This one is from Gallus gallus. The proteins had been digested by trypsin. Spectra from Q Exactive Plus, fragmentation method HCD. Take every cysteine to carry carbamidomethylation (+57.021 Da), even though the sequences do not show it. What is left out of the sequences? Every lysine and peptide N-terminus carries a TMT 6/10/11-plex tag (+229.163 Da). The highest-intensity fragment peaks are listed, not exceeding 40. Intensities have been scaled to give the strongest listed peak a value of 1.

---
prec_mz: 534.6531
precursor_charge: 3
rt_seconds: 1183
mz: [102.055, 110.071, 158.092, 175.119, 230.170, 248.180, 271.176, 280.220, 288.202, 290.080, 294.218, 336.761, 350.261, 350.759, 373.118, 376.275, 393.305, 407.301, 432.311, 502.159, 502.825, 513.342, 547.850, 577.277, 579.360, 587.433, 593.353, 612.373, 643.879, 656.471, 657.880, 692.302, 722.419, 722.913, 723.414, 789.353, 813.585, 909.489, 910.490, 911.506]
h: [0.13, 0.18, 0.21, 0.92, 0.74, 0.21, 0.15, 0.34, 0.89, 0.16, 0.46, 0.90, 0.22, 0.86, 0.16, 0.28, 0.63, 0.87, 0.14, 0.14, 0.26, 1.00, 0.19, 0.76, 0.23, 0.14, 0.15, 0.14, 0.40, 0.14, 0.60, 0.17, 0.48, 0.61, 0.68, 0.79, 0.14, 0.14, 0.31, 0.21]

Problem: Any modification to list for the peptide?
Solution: No, none to report.

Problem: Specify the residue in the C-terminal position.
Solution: Arginine, written R.

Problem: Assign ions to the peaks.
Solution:
175.119 → y_1
288.202 → y_2
577.277 → y_4
692.302 → y_5
789.353 → y_6
587.433 → b_1
294.218 → b_1²⁺
350.759 → b_2²⁺
813.585 → b_3
407.301 → b_3²⁺
513.342 → b_5²⁺
593.353 → b_6²⁺
657.880 → b_7²⁺
158.092 → y_1-NH3
271.176 → y_2-NH3
290.080 → internal CE
373.118 → internal PDC
502.159 → internal PDCE
102.055 → immonium E
230.170 → whole tag

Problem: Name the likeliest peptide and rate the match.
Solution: KLLPDCEIR - 0.99

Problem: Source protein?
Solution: Hexokinase-2 (HK2, A0A8V0ZAR2), residues 766 to 774.